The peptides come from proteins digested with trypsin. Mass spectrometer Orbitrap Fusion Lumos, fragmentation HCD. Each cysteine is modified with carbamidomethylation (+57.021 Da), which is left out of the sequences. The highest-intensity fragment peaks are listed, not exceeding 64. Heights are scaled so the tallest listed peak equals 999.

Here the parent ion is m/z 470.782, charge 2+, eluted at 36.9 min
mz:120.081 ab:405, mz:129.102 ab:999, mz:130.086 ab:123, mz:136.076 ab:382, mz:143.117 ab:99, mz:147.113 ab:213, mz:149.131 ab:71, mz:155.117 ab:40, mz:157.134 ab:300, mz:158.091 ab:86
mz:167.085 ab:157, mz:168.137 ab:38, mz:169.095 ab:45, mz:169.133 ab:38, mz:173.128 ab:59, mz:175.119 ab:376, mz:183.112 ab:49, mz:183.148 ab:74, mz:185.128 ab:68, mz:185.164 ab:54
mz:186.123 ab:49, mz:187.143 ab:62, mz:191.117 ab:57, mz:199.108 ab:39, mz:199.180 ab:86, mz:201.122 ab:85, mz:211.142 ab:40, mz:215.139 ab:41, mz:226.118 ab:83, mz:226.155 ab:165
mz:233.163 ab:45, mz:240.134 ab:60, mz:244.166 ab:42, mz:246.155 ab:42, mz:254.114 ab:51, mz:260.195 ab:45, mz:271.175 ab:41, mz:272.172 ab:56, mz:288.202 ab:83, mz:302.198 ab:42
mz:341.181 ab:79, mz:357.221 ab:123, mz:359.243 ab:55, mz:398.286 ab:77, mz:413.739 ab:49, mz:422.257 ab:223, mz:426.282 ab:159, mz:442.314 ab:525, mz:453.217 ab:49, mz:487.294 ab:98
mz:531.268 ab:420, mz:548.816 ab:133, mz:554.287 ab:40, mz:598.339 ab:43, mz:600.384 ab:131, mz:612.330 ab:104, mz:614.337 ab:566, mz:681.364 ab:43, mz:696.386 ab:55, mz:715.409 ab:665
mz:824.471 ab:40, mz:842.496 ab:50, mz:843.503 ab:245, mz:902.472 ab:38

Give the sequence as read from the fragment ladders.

Converting the precursor at m/z 470.782 (2+) to neutral mass gives 939.549 Da.

y series read C-terminus first; origin at water plus a proton (19.018):
y1 175.119: +156.101 = R
y2 246.155: +71.036 = A
y3 359.243: +113.088 = L/I
y4 487.294: +128.051 = Q
y5 600.384: +113.090 = L/I
y6 715.409: +115.025 = D
y7 843.503: +128.094 = K
Mass difference, last y ion to MH+: 97.05 = P

Beginning at a proton (1.007), read the b ions from the N-terminus:
b2 226.155: +225.148 = a gap consistent with K + P
b3 341.181: +115.026 = D

The matched sequence, PKDIQLAR, has a theoretical mass of 939.550 Da. The masses do not tell L from I, so that choice is not read from the ladders.

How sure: secure, 99%
Fragment matches: 715.409 is y6, 175.119 is y1, 843.503 is y7, 422.257 is y7(2+), 226.155 is b2, 600.384 is y5, 487.294 is y4, 158.091 is y1-NH3, 341.181 is b3, 359.243 is y3, 413.739 is y7-NH3(2+), 246.155 is y2